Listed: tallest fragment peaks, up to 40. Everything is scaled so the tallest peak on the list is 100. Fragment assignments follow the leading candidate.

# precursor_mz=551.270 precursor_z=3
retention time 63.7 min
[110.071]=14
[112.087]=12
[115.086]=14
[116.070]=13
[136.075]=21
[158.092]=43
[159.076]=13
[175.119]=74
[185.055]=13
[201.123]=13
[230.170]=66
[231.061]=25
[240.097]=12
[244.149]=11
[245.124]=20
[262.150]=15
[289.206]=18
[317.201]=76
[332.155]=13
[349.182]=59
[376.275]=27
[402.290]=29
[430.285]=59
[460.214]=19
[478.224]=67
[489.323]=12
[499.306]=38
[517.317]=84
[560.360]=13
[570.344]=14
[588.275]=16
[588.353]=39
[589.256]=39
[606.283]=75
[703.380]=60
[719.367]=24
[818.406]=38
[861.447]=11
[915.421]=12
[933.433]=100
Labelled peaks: 175.119 is y_1 +R | 262.150 is y_2 +S | 349.182 is y_3 +S | 478.224 is y_4 +E | 606.283 is y_5 +Q | 719.367 is y_6 +L | 317.201 is b_1 +[+229.1629]-S | 430.285 is b_2 +I | 517.317 is b_3 +S | 588.353 is b_4 +A | 703.380 is b_5 +D | 818.406 is b_6 +D | 933.433 is b_7 +D | 158.092 is y_1-NH3 | 245.124 is y_2-NH3 | 332.155 is y_3-NH3 | 460.214 is y_4-H2O | 588.275 is y_5-H2O | 589.256 is y_5-NH3 | 499.306 is b_3-H2O | 570.344 is b_4-H2O | 915.421 is b_7-H2O | 289.206 is a_1 | 402.290 is a_2 | 489.323 is a_3 | 560.360 is a_4 | 159.076 is internal-SA | 201.123 is internal-IS | 231.061 is internal-DD | 112.087 is imm R-NH3 | 230.170 is cleaved tag
Proposed sequence: [+229.1629]-SISADDDLQESSR (confident, 99%)
Modified residues: a TMT 6/10/11-plex tag on the N-terminus
Chemical formula: C63[13C]4H111N18[15N]O29
Calculated mass: 1650.7900 Da
Share of listed intensity explained: 90%
Backbone bonds with an ion: 12 of 12
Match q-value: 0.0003
Protein: Negative elongation factor E (NELFE, P18615)
Protein positions: 113-125
Protein's organism: Homo sapiens

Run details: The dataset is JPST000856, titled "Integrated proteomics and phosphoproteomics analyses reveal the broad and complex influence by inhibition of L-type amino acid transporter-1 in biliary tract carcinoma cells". Species sampled: Homo sapiens. Recorded for this sample: strain: KKU-213; material: biliary tract cancer cells; extract: whole proteome. The sample was digested using trypsin. The instrument in this experiment was Q Exactive.